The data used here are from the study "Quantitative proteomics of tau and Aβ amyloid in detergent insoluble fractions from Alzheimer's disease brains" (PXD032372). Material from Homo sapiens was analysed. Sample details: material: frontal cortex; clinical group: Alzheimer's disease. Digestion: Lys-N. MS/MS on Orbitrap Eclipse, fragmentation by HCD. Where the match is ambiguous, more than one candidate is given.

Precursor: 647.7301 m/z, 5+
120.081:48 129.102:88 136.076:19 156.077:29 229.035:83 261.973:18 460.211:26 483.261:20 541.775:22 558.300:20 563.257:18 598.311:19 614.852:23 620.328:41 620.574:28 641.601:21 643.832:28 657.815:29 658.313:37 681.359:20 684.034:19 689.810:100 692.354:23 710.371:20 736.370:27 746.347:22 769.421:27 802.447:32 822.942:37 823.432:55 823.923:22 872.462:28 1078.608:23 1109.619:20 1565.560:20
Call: KSRIFPGDTILETGEVIPPM[Oxidation]KEFPDQHH (60%)
Peak identities:
- 120.081: Imm-F
- 156.077: y1
- 460.211: y11+++
- 614.852: b11++
- 657.815: y11-CH4SO++
- 658.313: y11-CH4SO++ 13C
- 689.810: y11++
- 746.347: y12++
- 769.421: b7-NH3
- 822.942: b15++
- 872.462: b16++